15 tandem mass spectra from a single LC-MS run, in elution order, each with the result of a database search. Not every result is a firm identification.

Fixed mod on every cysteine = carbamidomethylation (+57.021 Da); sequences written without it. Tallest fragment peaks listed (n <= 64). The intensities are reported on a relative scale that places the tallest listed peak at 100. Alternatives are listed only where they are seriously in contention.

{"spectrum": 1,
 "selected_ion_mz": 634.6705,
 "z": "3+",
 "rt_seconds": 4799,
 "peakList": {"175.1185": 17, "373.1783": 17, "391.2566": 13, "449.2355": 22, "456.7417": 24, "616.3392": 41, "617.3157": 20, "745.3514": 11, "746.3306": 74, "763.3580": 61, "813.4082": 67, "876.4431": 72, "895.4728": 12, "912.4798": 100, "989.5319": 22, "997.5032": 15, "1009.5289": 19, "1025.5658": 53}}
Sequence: KVAPTDSNVLIQGESGTGK at M+1 [90%]
Protein match: Alginate biosynthesis transcriptional regulatory protein AlgB (PP_4696, Q88DX2)
Fragment matches: y8-H2O++ at 373.1783, y5+ at 449.2355, b9++ at 456.7417, y8-H2O+ at 745.3514, y8-NH3+ at 746.3306, y8+ at 763.3580, b8+ at 813.4082, y9+ at 876.4431, b9+ at 912.4798, y10+ at 989.5319, b10+ at 1025.5658

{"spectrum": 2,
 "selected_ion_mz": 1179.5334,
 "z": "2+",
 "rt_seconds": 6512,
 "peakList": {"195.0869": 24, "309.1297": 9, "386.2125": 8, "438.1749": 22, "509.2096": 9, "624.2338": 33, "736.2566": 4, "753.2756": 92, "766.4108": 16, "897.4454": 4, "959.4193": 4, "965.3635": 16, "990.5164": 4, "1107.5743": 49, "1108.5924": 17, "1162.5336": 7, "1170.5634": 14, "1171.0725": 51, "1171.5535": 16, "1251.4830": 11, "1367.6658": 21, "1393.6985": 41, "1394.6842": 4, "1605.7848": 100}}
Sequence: GHNEADEPN(deam)GTQPLMYQQISK [98%]
Protein match: 2-oxoglutarate dehydrogenase E1 component (sucA, Q88FA9)
Fragment matches: b2+ at 195.0869, b3+ at 309.1297, b4+ at 438.1749, b5+ at 509.2096, b6+ at 624.2338, b7-NH3+ at 736.2566, b7+ at 753.2756, y6+ at 766.4108, y7+ at 897.4454, b9+ at 965.3635, y9+ at 1107.5743, b12+ at 1251.4830, y12+ at 1393.6985, y14+ at 1605.7848

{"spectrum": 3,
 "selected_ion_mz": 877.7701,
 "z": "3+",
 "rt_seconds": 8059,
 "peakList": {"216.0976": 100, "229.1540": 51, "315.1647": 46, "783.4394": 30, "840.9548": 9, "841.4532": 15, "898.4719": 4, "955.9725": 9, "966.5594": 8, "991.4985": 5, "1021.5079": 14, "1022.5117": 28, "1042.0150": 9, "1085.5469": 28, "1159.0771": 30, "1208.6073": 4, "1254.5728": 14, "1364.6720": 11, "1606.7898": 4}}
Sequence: SQVFSTADDN(deam)QSAVTIHVLQGERK [85%]
Protein match: Chaperone protein DnaK (dnaK, Q88DU2)
Fragment matches: b2+ at 216.0976, b3+ at 315.1647, y14++ at 783.4394, y15++ at 840.9548, y15++ 13C at 841.4532, y16++ at 898.4719, y17++ at 955.9725, y8+ at 966.5594, y18++ at 991.4985, y19++ at 1042.0150, y20++ at 1085.5469, y21++ at 1159.0771, y22++ at 1208.6073

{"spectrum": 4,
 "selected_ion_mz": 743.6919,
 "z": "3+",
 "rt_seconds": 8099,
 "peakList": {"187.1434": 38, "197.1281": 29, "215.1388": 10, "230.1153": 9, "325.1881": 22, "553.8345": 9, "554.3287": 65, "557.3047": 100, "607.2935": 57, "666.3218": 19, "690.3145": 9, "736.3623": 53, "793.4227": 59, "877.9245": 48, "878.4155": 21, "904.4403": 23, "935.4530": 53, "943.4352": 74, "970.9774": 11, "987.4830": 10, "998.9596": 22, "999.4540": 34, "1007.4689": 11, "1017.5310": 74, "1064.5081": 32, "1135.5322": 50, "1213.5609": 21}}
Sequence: LTQMNFETKAEAQAENFQK at M+1 [90%]
Protein match: guanosine-3',5'-bis(diphosphate) 3'-diphosphatase (spoT, Q88C81)
Fragment matches: a2+ at 187.1434, b2-H2O+ at 197.1281, b2+ at 215.1388, int(TQ) at 230.1153, b3-H2O+ at 325.1881, y6+ at 736.3623, y15++ at 877.9245, y8+ at 935.4530, y16++ at 943.4352, y17-NH3++ at 998.9596, y17-NH3++ 13C at 999.4540, y17++ at 1007.4689, y9+ at 1064.5081, y10+ at 1135.5322

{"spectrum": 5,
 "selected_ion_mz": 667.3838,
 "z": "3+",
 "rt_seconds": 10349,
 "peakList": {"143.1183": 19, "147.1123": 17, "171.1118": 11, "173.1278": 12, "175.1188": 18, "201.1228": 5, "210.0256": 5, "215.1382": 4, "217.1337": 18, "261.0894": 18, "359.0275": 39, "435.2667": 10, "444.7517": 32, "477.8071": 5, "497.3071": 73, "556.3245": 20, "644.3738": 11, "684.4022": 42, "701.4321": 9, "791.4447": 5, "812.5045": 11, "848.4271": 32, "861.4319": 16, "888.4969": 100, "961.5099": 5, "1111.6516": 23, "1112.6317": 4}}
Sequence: ALRETIKGLEPFFPPGVK at M+1 [90%]
Protein match: Probable efflux pump membrane transporter TtgB (ttgB, Q88N31)
Fragment matches: int(GL-CO) at 143.1183, y1+ at 147.1123, int(GL) at 171.1118, int(TI) at 215.1382, b8++ at 435.2667, y8++ at 444.7517, y5+ at 497.3071, b10++ at 556.3245, y6+ at 644.3738, b6+ at 684.4022, y7+ at 791.4447, b7+ at 812.5045, y8+ at 888.4969, b10+ at 1111.6516

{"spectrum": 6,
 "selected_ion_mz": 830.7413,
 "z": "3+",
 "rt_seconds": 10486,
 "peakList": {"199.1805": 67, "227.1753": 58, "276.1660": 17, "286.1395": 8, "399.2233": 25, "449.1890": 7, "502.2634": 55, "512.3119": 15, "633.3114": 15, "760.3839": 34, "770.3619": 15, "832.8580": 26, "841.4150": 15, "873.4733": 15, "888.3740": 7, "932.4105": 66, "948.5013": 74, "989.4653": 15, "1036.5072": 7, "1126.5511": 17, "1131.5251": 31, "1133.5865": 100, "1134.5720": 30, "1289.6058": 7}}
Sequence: IIVDAIAQCSQYGEVAHALGCGR at M+2 [90%]
Protein match: Ornithine cyclodeaminase/mu-crystallin family protein (PP_3190, Q88I12)
Fragment matches: a2+ at 199.1805, b2+ at 227.1753, int(VDA) at 286.1395, int(IVDA) at 399.2233, y4+ at 449.1890, b5+ at 512.3119, y6+ at 633.3114, y7+ at 770.3619, y15++ at 832.8580, y8+ at 841.4150, y16-NH3++ at 888.3740, y17++ at 932.4105, y11+ at 1126.5511, y21++ at 1131.5251, y12+ at 1289.6058

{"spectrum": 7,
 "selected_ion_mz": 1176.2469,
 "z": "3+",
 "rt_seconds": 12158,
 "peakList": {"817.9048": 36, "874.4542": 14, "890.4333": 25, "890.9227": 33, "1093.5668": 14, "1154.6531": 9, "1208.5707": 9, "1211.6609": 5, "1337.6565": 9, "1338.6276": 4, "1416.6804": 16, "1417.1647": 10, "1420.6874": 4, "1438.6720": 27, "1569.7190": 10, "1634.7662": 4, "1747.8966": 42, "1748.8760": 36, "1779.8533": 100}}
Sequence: AIKDIKEQEVYMGEIPLMTEN(deam)GTFVINGTER [85%]
Protein match: DNA-directed RNA polymerase subunit beta (rpoB, Q88QP2)
Fragment matches: b14++ at 817.9048, b15++ at 874.4542, y16++ at 890.4333, y10+ at 1093.5668, b10+ at 1154.6531, y11+ at 1208.5707, y12+ at 1337.6565, y13-H2O+ at 1420.6874, y13+ at 1438.6720, y14+ at 1569.7190, b15+ at 1747.8966, y16+ at 1779.8533

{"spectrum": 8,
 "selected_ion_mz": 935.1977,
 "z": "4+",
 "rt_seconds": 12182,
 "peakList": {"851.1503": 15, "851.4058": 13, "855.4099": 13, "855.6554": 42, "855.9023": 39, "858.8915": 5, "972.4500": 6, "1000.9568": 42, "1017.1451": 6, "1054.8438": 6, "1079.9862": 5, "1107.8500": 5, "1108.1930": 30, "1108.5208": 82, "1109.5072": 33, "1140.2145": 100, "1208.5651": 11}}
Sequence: LGFPCIIRPSFTMGGTGGGIAYNREEFEEICTR at M+2 [60%]
Fragment matches: y30++++ at 855.4099, y30++++ 13C at 855.6554, y30++++ 13C2 at 855.9023, y13++ at 858.8915, y16++ at 972.4500, y17++ at 1000.9568, y19++ at 1079.9862, y29+++ at 1107.8500, y29+++ 13C at 1108.1930, y20++ at 1108.5208, y30+++ at 1140.2145

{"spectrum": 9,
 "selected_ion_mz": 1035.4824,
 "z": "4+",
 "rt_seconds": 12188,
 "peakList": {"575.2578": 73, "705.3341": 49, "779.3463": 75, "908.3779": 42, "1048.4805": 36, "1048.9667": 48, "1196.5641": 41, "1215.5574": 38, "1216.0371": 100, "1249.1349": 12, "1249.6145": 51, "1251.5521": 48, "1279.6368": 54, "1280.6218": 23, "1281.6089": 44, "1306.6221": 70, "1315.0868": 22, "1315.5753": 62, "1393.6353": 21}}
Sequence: AGNNPLFHAMVEAGVQAGYPRTEDLN(deam)GYQQEGFGPMDR at M+1 [50%]
Fragment matches: y5+ at 575.2578, b14++ at 705.3341, y7+ at 779.3463, y8+ at 908.3779, y18-H2O++ at 1048.4805, y18-NH3++ at 1048.9667, y21++ at 1216.0371, y22++ at 1251.5521, b12+ at 1281.6089, y23++ at 1315.5753, y25++ at 1393.6353

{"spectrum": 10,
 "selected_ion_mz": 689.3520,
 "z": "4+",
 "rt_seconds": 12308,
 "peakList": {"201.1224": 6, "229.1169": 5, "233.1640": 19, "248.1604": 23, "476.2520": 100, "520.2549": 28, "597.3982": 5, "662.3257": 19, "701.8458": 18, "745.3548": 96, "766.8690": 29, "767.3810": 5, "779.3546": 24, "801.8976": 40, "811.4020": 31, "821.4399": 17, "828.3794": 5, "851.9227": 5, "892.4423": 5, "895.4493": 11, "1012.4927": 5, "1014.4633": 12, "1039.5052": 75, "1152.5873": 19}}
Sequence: FLKN(deam)GSYLDLLSSTTTHNVWPMTK [80%]
Fragment matches: int(LS) at 201.1224, int(LD) at 229.1169, a2+ at 233.1640, y2+ at 248.1604, y4+ at 476.2520, b9++ at 520.2549, y5+ at 662.3257, y12++ at 701.8458, y13++ at 745.3548, y14++ at 801.8976, b7+ at 811.4020, y8+ at 1012.4927, b9+ at 1039.5052, b10+ at 1152.5873

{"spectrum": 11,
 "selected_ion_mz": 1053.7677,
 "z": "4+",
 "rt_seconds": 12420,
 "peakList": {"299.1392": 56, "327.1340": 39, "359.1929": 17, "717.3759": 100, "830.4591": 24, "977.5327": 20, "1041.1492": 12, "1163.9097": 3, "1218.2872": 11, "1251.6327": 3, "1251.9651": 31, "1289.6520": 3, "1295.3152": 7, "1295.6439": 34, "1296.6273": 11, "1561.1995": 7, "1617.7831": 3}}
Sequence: YYMTYDNVSGDHSGLKLRQENLLGSYDLFLPVGDTTK at M+2 [55%]
Fragment matches: a2+ at 299.1392, b2+ at 327.1340, y7++ at 359.1929, y7+ at 717.3759, y8+ at 830.4591, y9+ at 977.5327, y34+++ at 1251.6327, y34+++ 13C at 1251.9651, y35+++ at 1295.3152, y35+++ 13C at 1295.6439

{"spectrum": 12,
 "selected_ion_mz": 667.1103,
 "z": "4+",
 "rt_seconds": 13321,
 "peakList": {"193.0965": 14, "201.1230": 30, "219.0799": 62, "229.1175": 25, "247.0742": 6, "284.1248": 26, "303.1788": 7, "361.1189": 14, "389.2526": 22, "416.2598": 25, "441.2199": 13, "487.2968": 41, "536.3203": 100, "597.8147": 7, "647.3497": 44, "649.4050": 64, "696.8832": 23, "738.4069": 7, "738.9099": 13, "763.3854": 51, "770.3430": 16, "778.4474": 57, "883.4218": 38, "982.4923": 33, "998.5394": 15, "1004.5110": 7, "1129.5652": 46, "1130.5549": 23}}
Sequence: KLSAQWEHTLVVTATGYEIFTLR at M+2 [90%]
Protein match: Methionine aminopeptidase (map, Q88MI1)
Fragment matches: int(LS) at 201.1230, y3+ at 389.2526, y4+ at 536.3203, b10++ at 597.8147, b11++ at 647.3497, y5+ at 649.4050, b12++ at 696.8832, b13-H2O++ at 738.4069, b13-NH3++ at 738.9099, y6+ at 778.4474, y8+ at 998.5394, b20-NH3++ at 1129.5652

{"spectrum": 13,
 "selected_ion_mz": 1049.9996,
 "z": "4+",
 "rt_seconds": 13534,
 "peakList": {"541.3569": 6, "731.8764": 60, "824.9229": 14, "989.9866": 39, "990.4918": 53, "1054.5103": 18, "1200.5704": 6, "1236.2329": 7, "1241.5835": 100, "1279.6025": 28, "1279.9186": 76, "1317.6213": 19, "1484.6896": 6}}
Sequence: VFINPSVEELTHDMGQYQEGCLSVPGFYENVDRPLR at M+1 [40%]; VFINPSVEELTHDMGQYQ(deam)EGCLSVPGFYENVDRPLR [10%]; VFIN(deam)PSVEELTHDMGQYQEGCLSVPGFYENVDRPLR [5%]
Fragment matches under the best match: y4+ at 541.3569, y12++ at 731.8764, y14++ at 824.9229, y17++ at 989.9866, y17++ 13C at 990.4918, y18++ at 1054.5103, y32+++ at 1241.5835, y33+++ at 1279.6025

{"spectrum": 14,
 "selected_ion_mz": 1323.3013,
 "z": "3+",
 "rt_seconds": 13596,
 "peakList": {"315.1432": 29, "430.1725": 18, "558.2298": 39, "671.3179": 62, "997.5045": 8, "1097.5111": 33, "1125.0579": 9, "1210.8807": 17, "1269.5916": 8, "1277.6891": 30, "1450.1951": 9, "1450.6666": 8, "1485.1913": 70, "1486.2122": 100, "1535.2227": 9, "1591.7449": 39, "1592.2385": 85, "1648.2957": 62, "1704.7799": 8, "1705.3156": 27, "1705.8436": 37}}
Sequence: DQWQILNVANFVCEPERDGTNSDGCVIINFAQKK at M+2 [55%]; DQWQILNVANFECVPERDGTNSDGCVILNFAQKK at M+2 [5%]
The fragments do not clearly separate these candidates.
Fragment matches under the best match: int(QW) at 315.1432, b3+ at 430.1725, b4+ at 558.2298, b5+ at 671.3179, b8+ at 997.5045, y20++ at 1125.0579, y22++ at 1269.5916, y11+ at 1277.6891, y26++ at 1485.1913, y28++ at 1591.7449, y28++ 13C at 1592.2385, y29++ at 1648.2957

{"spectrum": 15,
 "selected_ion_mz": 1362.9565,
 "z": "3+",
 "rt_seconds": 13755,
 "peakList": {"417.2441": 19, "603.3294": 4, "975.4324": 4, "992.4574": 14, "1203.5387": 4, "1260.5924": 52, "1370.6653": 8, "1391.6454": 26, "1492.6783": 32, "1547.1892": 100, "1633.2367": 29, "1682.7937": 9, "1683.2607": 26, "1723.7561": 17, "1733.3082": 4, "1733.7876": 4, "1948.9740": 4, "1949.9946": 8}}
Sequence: FSDTGNVTGLPGPDRFALCLAGDCATMGGNNDSLWLER at M+2 [50%]; FSDTGN(deam)VTGLPGPDRFALCLAGDCATMGGNNDSLWLER at M+1 [10%]
Deamidation and a 13C precursor both add about 1 Da.
Fragment matches under the best match: y3+ at 417.2441, y4+ at 603.3294, b10-NH3+ at 975.4324, b10+ at 992.4574, y22-H2O++ at 1203.5387, y11+ at 1260.5924, y12+ at 1391.6454, y13+ at 1492.6783, y28++ at 1547.1892, y31++ at 1682.7937, y15+ at 1723.7561

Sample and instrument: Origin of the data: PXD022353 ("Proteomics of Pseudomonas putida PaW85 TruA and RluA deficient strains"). The sample is from Pseudomonas putida KT2440. Experimental condition: strain: PaW85 (KT2440 isogenic); material: whole cells; genotype: wild type; medium: M9 glucose + casamino acids; time: mid-log phase. Peptides were produced with trypsin as the protease. Data were collected on LTQ Orbitrap XL.